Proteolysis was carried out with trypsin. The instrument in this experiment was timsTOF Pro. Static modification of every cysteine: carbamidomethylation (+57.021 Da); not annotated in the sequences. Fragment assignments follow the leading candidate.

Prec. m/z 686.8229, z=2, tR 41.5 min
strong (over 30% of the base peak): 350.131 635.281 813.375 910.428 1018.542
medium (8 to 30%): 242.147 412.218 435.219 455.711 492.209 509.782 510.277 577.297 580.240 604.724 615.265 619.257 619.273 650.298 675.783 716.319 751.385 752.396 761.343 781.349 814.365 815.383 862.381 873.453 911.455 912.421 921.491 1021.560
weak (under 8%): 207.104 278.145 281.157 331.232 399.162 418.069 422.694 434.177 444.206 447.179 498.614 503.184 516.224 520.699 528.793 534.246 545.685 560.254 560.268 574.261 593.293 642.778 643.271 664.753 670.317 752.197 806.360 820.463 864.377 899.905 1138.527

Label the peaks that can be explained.
619.273 (y5), 716.319 (y6 +P), 813.375 (y7 +P), 910.428 (y8 +P), 455.711 (y8^2+), 1138.527 (y10 +DI), 350.131 (b3 +SFD), 560.268 (b5 +IP), 635.281 (int. PPPPMD)

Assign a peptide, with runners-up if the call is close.
SFDIPPPPMDEK
How sure: good, 85%
Close rivals: none

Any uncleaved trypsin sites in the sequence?
No, none.

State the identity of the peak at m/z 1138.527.
That peak, m/z 1138.527, is y10: the last 10 residues (DIPPPPMDEK), charge 1+.

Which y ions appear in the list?
y5, y6, y7, y8 and y10.

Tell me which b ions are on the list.
b3 and b5.